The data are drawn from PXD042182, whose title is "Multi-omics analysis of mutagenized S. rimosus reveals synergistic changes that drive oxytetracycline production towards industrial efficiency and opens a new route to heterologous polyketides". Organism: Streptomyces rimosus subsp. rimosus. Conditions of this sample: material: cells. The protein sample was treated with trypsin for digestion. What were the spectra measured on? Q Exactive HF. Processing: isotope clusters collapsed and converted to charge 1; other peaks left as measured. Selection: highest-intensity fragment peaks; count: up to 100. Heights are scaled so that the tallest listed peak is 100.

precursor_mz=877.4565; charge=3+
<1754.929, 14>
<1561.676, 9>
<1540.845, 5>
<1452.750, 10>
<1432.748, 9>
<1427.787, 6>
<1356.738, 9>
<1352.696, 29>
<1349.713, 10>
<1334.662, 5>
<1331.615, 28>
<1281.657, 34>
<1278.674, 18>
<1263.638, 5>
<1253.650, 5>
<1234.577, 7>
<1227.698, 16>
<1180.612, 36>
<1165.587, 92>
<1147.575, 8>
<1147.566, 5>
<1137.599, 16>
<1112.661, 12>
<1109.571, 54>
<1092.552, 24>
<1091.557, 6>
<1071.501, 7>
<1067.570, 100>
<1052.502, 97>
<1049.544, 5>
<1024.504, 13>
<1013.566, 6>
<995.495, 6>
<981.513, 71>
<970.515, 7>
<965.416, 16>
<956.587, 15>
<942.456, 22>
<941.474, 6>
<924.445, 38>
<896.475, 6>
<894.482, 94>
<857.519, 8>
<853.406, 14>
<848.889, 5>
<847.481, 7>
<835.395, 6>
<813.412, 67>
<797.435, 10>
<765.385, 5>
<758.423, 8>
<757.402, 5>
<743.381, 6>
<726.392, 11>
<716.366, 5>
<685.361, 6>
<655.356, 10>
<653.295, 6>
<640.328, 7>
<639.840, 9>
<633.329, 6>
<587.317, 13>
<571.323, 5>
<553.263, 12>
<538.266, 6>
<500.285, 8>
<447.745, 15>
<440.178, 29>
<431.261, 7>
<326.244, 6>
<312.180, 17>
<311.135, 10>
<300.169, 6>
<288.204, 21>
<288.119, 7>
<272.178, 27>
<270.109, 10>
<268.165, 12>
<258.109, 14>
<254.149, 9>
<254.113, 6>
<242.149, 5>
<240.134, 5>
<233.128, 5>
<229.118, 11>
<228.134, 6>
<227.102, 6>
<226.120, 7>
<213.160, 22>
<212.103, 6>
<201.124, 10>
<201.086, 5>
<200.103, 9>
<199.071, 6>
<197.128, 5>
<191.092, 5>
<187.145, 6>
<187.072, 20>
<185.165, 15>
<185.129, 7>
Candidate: DTAIHDSLAQLLATAQSPAATLEHR
ID confidence: 0.99
Chemical formula: C112H184N34O39; Precursor mass error: +0.6 ppm; Matched intensity: 52%; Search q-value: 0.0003; From protein: Phosphoserine phosphatase RsbU (rsbU1, A0ABY3YRT9); Protein positions: 786-810; Taxon: Streptomyces rimosus; Precursor neutral mass: 2629.348 Da; Residues whose order the peaks leave open: D1-A3, I4-H5, S7-L8, T21-E23, H24-R25
Identified fragments: 185.129 -> AI internal, 199.071 -> b2-H2O, 200.103 -> AQ internal, 201.124 -> SL internal, 240.134 -> PAA internal, 242.149 -> QL internal, 270.109 -> b3-H2O, 288.119 -> b3, 312.180 -> y2, 447.745 -> y8(2+), 538.266 -> b5, 639.840 -> b12(2+), 653.295 -> b6, 655.356 -> y5, 726.392 -> y6, 797.435 -> y7, 835.395 -> b8-H2O, 853.406 -> b8, 894.482 -> y8, 924.445 -> b9, 981.513 -> y9, 1024.504 -> a10, 1052.502 -> b10, 1091.557 -> y10-H2O, 1092.552 -> y10-NH3, 1109.571 -> y10, 1137.599 -> a11, 1147.575 -> b11-H2O, 1165.587 -> b11, 1180.612 -> y11, 1263.638 -> y12-H2O, 1278.674 -> b12, 1281.657 -> y12, 1349.713 -> b13, 1352.696 -> y13, 1432.748 -> b14-H2O